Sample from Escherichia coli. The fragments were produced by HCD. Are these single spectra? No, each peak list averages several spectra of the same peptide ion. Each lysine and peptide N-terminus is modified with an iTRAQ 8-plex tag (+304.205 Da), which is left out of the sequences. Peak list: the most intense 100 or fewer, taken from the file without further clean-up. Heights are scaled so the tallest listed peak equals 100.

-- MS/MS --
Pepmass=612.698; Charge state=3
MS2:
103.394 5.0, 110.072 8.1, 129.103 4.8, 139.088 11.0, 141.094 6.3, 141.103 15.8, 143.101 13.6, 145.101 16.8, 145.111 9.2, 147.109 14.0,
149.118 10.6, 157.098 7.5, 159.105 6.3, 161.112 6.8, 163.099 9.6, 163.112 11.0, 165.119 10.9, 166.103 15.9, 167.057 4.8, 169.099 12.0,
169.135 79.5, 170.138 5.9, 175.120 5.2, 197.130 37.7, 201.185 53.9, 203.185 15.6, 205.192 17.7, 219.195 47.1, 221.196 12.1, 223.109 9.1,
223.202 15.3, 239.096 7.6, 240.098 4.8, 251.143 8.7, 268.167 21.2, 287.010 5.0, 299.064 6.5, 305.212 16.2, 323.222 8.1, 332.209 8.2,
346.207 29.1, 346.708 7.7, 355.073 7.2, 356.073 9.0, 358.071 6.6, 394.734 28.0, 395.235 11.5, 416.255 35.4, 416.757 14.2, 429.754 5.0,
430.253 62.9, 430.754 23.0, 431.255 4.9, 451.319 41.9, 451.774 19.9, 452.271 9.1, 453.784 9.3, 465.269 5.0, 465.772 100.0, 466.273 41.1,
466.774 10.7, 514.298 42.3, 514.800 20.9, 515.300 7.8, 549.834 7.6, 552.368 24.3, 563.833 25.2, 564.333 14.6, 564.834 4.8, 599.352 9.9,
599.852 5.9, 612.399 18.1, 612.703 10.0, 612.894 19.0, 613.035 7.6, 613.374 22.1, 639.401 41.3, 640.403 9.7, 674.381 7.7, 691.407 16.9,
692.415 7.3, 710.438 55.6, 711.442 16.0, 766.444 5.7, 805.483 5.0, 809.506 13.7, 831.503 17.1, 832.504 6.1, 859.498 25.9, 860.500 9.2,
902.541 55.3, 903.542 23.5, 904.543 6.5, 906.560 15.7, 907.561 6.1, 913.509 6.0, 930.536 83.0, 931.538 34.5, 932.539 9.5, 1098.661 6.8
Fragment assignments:
451.32: y1
552.37: y2
639.40: y3
710.44: y4
809.51: y5
906.56: y6
453.78: y6^2+
691.41: b3
346.21: b3^2+
394.73: b4^2+
859.50: b5
430.25: b5^2+
930.54: b6
465.77: b6^2+
514.30: b7^2+
563.83: b8^2+
599.35: b9^2+
674.38: b3-17
913.51: b6-17
831.50: a5
902.54: a6
612.70: precursor^3+
141.10: internal-PA-28
169.10: internal-PA
169.14: internal-PV-28
197.13: internal-PV
268.17: internal-APV
305.21: whole tag
170.14: internal-PV-28 13C
346.71: b3^2+ 13C
395.24: b4^2+ 13C
430.75: b5^2+ 13C
431.26: b5^2+ 13C2
466.27: b6^2+ 13C
466.77: b6^2+ 13C2
514.80: b7^2+ 13C
515.30: b7^2+ 13C2
564.33: b8^2+ 13C
564.83: b8^2+ 13C2
599.85: b9^2+ 13C
613.04: precursor^3+ 13C
640.40: y3 13C
692.42: b3 13C
711.44: y4 13C
832.50: a5 13C
860.50: b5 13C
903.54: a6 13C
904.54: a6 13C2
907.56: y6 13C
931.54: b6 13C
932.54: b6 13C2
Putative peptide: RTEPAAPVASTK (confident)
Formula: C66[13C]14H138N22[15N]2O24
Theoretical neutral mass: 1835.0726 Da
Matched intensity: 67%
Bonds covered: 9 of 11
Protein's organism: Escherichia coli
Stretches of unproven order: R1-E3